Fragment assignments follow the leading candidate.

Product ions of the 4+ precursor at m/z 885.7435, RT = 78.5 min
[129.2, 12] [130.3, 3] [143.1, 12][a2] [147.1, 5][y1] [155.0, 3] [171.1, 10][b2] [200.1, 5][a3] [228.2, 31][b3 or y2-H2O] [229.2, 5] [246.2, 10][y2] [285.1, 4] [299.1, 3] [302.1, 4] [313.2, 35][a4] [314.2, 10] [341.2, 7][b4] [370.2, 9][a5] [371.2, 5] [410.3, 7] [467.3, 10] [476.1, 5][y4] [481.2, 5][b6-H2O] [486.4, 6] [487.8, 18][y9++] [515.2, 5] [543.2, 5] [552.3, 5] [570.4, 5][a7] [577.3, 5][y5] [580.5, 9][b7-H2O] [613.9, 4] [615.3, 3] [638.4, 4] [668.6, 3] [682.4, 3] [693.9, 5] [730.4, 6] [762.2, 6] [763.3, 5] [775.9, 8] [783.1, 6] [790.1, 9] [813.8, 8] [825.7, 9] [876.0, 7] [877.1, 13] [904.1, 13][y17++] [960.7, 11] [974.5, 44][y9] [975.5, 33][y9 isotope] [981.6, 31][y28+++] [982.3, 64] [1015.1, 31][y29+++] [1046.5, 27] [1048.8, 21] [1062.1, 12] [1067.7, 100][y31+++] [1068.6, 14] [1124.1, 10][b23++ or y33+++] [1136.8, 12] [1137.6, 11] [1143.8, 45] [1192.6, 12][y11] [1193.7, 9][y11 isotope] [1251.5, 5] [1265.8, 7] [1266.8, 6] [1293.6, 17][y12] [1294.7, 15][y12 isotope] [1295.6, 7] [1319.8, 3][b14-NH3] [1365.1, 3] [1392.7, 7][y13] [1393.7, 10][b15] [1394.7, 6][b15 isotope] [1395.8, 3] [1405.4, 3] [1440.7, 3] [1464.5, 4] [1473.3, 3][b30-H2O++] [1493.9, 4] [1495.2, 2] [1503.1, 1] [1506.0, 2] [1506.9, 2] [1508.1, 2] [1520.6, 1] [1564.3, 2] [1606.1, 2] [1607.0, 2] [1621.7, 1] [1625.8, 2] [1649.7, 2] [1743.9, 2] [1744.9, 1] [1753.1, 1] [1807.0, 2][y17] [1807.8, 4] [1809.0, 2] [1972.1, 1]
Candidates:
#1 IGGIGTVPVGRVETGVLKPGM[+15.9949]IVTFAPSNVTTEVK 0.98
Modified residues: oxidation on M21
Calculated mass: 3538.9433 Da
Precursor error: +0.5 ppm
Share of listed intensity explained: 52%
Bonds covered: 14 of 34
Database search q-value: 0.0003

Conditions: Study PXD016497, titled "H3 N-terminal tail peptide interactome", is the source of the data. The sample under study is from Xenopus laevis. Sample details: material: egg extract; extract: biotinylated H3.3 N-terminal tail peptide pull-down, streptavidin beads. The peptides come from proteins digested with trypsin. The peptide ions were fragmented by HCD; the mass spectrometer was Orbitrap Fusion. MS2 resolution: low (0.5 m/z tolerance).